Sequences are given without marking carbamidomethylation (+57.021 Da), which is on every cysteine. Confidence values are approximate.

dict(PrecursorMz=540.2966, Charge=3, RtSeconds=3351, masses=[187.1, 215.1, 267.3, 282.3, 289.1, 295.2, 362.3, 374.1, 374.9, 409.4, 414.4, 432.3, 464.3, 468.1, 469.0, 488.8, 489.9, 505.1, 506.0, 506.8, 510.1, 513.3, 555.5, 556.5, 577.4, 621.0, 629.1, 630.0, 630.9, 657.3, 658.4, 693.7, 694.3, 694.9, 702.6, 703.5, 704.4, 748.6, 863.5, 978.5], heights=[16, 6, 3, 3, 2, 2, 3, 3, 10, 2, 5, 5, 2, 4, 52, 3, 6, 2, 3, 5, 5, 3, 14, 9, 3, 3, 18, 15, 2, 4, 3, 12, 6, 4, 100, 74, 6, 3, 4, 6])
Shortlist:
  TIFFK(+4)DDGNYK(+4)TR(+6) (prob. 99%)
Mods: a SILAC label on K5, a SILAC label on K11 and a heavy SILAC label on R13 | Molecular formula: C67[13C]6H101[2H]8N19O22 | Theoretical neutral mass: 1617.8698 Da | Error: -1.1 ppm | Backbone bonds with an ion: 9 of 12 | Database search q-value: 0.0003 | From protein: Green fluorescent protein (GFP, P42212) | Position in protein: 97-109 | Species: Aequorea victoria | Precursor neutral mass: 1617.868 Da | Residues the ladder does not order: T1-I2, G8-N9, T12-R13
Peaks accounted for: 702.6 [y(11)(2+)], 469.0 [y(11)(3+)], 629.1 [y(10)(2+)], 187.1 [a(2)], 555.5 [y(9)(2+)], 374.9 [y(6)(2+)], 489.9 [y(8)(2+)], 215.1 [b(2)], 978.5 [y(8)], 432.3 [y(7)(2+)], 414.4 [y(3)], 863.5 [y(7)], 282.3 [y(2)], 748.6 [y(6)], 362.3 [b(3)], 577.4 [y(4)]

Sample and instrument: The sample derives from Homo sapiens. The sample: strain: RPE-1; material: cell lysate; extract: GFP nanotrap immunoprecipitation; silac channels: GFP (light), GFP-SNX3 (medium), GFP-SNX12 (heavy). Peptides were produced with trypsin as the protease. Fragment spectra were generated by CID and measured on LTQ Orbitrap Velos. Fragment m/z values are accurate only to about 0.5.